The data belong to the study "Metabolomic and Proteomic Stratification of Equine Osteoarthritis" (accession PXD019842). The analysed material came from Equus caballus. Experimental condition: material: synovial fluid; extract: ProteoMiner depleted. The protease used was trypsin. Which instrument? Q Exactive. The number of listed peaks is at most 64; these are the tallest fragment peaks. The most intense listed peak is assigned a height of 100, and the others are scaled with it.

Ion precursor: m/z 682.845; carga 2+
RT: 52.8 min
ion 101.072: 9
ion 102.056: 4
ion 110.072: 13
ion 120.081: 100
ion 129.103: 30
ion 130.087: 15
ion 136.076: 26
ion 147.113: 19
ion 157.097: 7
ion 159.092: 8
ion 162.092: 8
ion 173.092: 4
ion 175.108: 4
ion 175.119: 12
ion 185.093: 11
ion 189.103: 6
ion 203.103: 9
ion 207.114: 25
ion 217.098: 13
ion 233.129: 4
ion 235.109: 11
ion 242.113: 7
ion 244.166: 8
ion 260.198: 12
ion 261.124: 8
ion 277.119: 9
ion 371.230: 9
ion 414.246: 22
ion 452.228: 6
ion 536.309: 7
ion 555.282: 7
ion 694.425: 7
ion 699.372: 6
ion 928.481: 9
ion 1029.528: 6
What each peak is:
- 147.113: y1 +K
- 260.198: y2 +I
- 536.309: y4 +FE
- 699.372: y5 +Y
- 928.481: y8 +GTA
- 1029.528: y9 +T
- 235.109: b2 +FS
- 129.103: y1-H2O
- 130.087: y1-NH3
- 371.230: y3-H2O
- 217.098: b2-H2O
- 207.114: a2
- 173.092: int(TA)
- 175.108: int(TT-CO)
- 185.093: int(TT-H2O)
- 203.103: int(TT)
- 277.119: int(FE)
- 102.056: imm(E)
- 120.081: imm(F)
- 136.076: imm(Y)
Leading candidate: FSTTGTAYFEIK 0.99
Modifications: none
Calculated mass: 1363.6660 Da
Explained intensity: 71%
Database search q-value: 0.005
Source protein: Complement C5 (C5, A0A9L0RMF3)
Species: Equus caballus
Precursor neutral mass: 1363.675 Da
Termini: one end was not made by the enzyme